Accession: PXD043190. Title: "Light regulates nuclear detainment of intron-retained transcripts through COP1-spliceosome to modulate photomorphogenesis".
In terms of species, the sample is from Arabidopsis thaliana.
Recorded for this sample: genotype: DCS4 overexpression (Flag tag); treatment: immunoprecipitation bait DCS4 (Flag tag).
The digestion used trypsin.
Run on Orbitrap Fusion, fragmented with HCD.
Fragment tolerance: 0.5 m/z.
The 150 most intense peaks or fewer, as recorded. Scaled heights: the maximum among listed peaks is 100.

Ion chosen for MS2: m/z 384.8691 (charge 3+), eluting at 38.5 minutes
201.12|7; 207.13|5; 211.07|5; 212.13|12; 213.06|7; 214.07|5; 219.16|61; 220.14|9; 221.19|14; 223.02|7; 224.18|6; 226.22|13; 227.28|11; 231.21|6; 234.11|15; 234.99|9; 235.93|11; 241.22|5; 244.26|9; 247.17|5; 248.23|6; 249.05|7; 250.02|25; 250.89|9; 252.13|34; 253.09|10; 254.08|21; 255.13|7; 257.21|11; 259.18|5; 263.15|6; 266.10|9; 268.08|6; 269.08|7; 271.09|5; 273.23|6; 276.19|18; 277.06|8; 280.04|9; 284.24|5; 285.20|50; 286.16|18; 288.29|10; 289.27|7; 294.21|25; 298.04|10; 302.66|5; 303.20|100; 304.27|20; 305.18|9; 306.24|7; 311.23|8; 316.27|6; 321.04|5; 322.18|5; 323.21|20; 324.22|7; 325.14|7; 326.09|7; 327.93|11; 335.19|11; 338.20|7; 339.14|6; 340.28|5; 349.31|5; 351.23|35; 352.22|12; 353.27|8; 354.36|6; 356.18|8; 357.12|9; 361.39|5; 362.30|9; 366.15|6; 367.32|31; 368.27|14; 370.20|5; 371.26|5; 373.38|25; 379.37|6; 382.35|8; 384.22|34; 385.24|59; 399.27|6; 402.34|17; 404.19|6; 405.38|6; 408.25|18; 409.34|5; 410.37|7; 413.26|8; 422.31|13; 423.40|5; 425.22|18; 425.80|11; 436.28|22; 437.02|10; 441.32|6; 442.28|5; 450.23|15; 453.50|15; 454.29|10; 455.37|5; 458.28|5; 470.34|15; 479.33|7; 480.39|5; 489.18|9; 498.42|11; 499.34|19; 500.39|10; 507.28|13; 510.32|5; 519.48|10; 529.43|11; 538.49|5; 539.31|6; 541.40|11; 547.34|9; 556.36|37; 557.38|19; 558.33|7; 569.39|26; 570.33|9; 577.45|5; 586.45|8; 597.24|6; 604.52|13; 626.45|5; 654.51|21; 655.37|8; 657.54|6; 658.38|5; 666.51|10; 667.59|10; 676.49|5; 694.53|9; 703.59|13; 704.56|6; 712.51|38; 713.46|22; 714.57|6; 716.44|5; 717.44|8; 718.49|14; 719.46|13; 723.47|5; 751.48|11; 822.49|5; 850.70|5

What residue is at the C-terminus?
It is histidine (H).

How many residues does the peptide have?
Residue count: 11.

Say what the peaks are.
303.20 -> y2, 402.34 -> y3, 499.34 -> y4, 556.36 -> y5, 712.51 -> y7, 247.17 -> b2, 441.32 -> b4, 221.19 -> b4++, 498.42 -> b5, 654.51 -> b7, 327.93 -> b7++, 751.48 -> b8, 285.20 -> y2-H2O, 367.32 -> b8-H2O++, 219.16 -> a2, 713.46 -> y7 iso1

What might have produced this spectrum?
FVGHGVGPVFH, 99%

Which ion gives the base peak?
The annotation at m/z 303.20 is y2, which stands for the last 2 residues (FH), charge 1+.

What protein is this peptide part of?
Methionine aminopeptidase 1B, chloroplastic (MAP1B, Q9FV52), residues 287 to 297 (not unique: other genes encoding it, 4).